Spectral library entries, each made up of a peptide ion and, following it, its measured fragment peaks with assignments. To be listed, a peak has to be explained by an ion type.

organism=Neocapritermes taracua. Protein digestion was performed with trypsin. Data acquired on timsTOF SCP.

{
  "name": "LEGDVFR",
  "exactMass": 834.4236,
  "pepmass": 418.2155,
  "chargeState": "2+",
  "masses": [593.30, 722.34, 421.25, 704.33, 305.16, 322.18, 536.28, 215.14, 243.13, 272.12, 404.22, 576.27, 401.16],
  "heights": [100, 64, 25, 8, 7, 7, 5, 5, 3, 3, 2, 2, 1],
  "ann": ["y(5)", "y(6)", "y(3)", "y(6)-H2O", "y(2)-NH3", "y(2)", "y(4)", "a(2)", "b(2)", "internal-GDV", "y(3)-NH3", "y(5)-NH3", "internal-EGDV"]
}
P(correct): 0.99